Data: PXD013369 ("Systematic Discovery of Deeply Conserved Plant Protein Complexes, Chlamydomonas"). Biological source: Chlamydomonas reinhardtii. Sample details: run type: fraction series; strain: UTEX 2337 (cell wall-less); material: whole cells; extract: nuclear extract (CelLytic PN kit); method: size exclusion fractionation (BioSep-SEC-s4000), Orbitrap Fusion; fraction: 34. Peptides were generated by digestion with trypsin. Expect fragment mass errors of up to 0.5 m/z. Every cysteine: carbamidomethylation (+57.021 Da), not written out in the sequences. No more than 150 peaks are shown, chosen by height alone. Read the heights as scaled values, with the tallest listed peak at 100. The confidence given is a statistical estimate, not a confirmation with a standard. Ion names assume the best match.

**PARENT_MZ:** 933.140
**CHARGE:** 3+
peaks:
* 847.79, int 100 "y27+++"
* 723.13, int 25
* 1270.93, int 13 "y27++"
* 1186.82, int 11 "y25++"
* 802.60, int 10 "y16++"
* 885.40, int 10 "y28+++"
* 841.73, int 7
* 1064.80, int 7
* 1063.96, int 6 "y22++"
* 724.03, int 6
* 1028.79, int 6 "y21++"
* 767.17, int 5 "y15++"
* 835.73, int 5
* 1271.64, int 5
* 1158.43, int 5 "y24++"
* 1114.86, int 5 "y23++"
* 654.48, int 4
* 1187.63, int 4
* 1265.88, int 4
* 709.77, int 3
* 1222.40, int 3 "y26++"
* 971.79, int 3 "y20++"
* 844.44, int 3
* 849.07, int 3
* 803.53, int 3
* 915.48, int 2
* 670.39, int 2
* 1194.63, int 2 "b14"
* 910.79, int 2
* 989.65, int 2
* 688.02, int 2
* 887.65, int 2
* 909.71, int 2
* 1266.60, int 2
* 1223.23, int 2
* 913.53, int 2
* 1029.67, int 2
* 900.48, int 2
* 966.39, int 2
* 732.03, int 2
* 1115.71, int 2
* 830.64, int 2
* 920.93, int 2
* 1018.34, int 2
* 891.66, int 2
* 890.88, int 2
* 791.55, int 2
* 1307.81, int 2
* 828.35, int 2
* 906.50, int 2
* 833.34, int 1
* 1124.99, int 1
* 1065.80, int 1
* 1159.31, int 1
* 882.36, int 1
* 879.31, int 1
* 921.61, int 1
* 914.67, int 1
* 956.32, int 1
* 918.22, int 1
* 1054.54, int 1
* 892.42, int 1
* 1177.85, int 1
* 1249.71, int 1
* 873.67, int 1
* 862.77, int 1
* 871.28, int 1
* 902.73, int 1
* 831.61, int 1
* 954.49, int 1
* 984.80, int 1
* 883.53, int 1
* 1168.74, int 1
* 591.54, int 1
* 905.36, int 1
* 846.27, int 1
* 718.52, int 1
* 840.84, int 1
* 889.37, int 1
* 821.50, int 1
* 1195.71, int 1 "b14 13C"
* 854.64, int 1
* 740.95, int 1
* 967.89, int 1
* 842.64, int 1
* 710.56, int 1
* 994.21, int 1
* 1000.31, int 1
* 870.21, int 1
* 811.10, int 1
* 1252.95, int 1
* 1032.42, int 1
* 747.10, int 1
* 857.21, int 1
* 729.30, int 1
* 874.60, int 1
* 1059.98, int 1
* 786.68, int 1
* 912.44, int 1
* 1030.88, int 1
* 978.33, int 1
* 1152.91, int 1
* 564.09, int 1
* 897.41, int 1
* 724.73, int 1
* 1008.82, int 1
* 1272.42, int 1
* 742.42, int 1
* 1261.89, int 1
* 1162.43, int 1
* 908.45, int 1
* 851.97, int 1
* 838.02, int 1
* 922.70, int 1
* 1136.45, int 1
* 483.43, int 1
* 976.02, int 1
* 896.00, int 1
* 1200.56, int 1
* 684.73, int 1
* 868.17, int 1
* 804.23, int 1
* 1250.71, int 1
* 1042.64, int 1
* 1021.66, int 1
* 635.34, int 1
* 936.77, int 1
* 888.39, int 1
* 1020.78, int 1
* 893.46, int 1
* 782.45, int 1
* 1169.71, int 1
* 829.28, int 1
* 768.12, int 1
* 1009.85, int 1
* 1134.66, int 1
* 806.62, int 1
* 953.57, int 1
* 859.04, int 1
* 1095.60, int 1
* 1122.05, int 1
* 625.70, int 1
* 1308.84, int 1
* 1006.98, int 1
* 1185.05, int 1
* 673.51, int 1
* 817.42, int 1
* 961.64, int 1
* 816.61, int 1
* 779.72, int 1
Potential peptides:
1. GSLPAGSTANAPAVAPKPPEPAGQSSPANR [90%]
Mods: none
Calculated monoisotopic mass: 2796.4155 Da
Backbone bonds with an ion: 11 of 29
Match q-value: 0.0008
Protein: Aminoglycoside phosphotransferase domain-containing protein (CHLRE_01g028650v5, A0A2K3E6K3)
Residues: 691-720
Taxon: Chlamydomonas reinhardtii
Precursor neutral mass: 2796.398 Da